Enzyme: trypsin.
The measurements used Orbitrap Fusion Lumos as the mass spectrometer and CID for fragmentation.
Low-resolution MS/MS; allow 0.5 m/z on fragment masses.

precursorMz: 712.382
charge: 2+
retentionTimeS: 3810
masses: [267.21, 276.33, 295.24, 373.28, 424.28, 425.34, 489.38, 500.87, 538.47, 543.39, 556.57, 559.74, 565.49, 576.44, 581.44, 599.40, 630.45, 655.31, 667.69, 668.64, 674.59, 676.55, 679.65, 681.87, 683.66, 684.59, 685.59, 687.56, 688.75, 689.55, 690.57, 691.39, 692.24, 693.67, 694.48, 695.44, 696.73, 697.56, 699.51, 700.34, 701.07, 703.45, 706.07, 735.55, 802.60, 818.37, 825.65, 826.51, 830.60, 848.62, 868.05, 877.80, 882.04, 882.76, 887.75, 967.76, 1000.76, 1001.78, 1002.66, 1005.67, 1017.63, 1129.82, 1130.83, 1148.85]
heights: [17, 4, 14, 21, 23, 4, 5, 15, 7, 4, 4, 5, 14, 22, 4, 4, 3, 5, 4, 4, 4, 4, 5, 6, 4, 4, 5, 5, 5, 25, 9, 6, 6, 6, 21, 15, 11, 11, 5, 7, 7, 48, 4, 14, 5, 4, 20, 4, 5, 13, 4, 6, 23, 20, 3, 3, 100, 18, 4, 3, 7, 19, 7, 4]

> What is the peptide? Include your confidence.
{"FFEPTLLSNVTR": "99%"}

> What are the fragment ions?
1000.76  y9
703.45  precursor-H2O²⁺
689.55  y6
424.28  b3
576.44  y5
1129.82  y10
1001.78  y9 13C
267.21  a2
500.87  y9²⁺
735.55  b6
295.24  b2
565.49  y10²⁺
848.62  b7
690.57  y6 13C
489.38  y4
802.60  y7
830.60  b7-H2O
276.33  y2
1148.85  b10
425.34  b3 13C

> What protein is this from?
Succinate-semialdehyde dehydrogenase, mitochondrial (Aldh5a1, Q8BWF0), residues 407 to 418.

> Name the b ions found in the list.
b2, b3, b6, b7 and b10.